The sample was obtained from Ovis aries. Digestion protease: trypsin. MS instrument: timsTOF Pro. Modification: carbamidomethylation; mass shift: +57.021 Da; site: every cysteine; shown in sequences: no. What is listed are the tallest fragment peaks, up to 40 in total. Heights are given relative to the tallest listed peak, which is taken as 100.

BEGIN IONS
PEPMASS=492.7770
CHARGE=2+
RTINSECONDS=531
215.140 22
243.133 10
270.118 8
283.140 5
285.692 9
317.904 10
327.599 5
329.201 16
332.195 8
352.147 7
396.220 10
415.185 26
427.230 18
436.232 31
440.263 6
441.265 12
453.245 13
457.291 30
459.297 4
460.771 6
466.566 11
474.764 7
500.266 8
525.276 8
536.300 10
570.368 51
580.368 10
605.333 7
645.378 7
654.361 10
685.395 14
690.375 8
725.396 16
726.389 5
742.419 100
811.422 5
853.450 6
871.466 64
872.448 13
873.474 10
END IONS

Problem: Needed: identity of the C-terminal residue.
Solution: R (arginine).

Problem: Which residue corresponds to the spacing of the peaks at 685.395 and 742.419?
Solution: The interval measures 57.024 and matches glycine (G), residue mass 57.021.

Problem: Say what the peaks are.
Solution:
457.291 → y4
570.368 → y5 +L
285.692 → y5++
685.395 → y6 +D
742.419 → y7 +G
871.466 → y8 +E
436.232 → y8++
243.133 → b2 +IE
415.185 → b4 +GD
440.263 → y4-NH3
725.396 → y7-NH3
853.450 → y8-H2O
427.230 → y8-H2O++
215.140 → a2

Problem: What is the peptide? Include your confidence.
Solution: IEGDLKGPR
Probability: 99%

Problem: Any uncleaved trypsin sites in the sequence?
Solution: Yes; the enzyme missed 1, after K6.

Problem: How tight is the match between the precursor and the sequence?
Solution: The theoretical value, m/z 492.7773, yields a relative error of -0.6 ppm.

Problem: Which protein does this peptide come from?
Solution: PDZ domain-containing protein (JEQ12_011133, A0A835ZU67), residues 5192 to 5200; number of other genes with the same peptide: 1.